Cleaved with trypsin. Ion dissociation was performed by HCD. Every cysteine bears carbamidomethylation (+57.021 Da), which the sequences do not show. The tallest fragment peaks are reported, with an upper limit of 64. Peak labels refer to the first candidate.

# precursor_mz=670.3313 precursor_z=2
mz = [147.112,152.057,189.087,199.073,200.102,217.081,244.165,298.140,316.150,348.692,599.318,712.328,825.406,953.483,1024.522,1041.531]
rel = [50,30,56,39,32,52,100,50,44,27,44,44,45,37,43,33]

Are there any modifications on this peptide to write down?
No, none.

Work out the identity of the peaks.
147.112 is y1, 244.165 is y2, 712.328 is y6, 825.406 is y7, 953.483 is y8, 1024.522 is y9, 217.081 is b2, 316.150 is b3, 199.073 is b2-H2O, 298.140 is b3-H2O, 189.087 is a2, 200.102 is int. AQ

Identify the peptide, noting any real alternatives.
DTVAQISYSMPK, probability 99%

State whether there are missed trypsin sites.
None were missed.

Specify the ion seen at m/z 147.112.
You are looking at y1 at m/z 147.112, which corresponds to the last residue (K), charge 1+.

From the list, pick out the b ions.
b2 and b3.